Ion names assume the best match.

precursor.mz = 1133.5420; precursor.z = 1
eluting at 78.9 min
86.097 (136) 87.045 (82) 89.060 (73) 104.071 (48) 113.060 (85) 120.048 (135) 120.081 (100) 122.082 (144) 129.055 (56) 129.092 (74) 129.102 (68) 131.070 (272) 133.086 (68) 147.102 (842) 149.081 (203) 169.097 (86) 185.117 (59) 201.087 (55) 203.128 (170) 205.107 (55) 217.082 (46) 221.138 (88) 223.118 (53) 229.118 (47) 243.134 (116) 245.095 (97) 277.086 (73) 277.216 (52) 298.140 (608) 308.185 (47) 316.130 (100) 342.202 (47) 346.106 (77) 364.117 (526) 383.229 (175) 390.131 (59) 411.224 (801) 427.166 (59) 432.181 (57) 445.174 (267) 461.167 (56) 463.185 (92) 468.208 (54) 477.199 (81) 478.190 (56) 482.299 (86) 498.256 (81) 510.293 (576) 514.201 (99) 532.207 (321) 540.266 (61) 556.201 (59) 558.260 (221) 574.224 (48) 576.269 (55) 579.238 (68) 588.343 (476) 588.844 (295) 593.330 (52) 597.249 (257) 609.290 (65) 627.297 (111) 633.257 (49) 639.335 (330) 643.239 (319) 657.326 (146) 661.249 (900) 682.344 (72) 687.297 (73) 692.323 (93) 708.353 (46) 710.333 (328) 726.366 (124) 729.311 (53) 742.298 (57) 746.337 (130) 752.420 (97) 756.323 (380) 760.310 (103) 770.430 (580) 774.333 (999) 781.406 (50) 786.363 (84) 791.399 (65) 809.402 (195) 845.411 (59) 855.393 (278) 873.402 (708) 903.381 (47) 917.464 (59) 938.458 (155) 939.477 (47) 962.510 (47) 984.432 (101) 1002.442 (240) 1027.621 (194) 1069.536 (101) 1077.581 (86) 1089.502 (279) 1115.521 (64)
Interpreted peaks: 86.10 imm L/I | 217.08 b(2) | 243.13 y(2)-H2O | 298.14 int(PAE) | 316.13 int(M[Oxidation]PA) | 342.20 y(3)-H2O | 364.12 b(3) | 411.22 int(PAEI) | 445.17 int(EM[Oxidation]PA) | 461.17 b(4) | 468.21 b(5)-CH4SO | 510.29 int(PAEIV) | 514.20 b(5)-H2O | 532.21 b(5) | 597.25 b(6)-CH4SO | 633.26 a(6) | 639.34 int(PAEIVE) | 643.24 b(6)-H2O | 661.25 b(6) | 710.33 b(7)-CH4SO | 746.34 a(7) | 752.42 y(7)-H2O | 756.32 b(7)-H2O | 770.43 y(7) | 774.33 b(7) | 809.40 b(8)-CH4SO | 845.41 a(8) | 855.39 b(8)-H2O | 873.40 b(8) | 917.46 y(8) | 984.43 b(9)-H2O | 1002.44 b(9) | 1069.54 precursor-CH4SO | 1115.52 precursor-H2O
Best hit: SEM[Oxidation]PAEIVEL
Probability correct: 99%
PTMs: oxidation on M3
Formula: C48H80N10O19S
Calculated mass: 1132.5322 Da
Precursor mass error: +2.2 ppm
Bonds covered: 8 of 9
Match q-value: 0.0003
Protein match: Transcriptional repressor protein YY1 (YY1, P25490)
Observed mass: 1132.535 Da
Residues the ladder does not order: S1-E2

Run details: The sample analysed here came from Homo sapiens. Sample details: strain: HMy2.C1R transfected with HLA-B*40:02; material: B lymphoblastoid cells; extract: HLA class I-bound peptides (W6/32 immunoaffinity, acid elution). The peptides were not produced by a protease digestion step. The peptide ions were fragmented by HCD; the mass spectrometer was Q Exactive.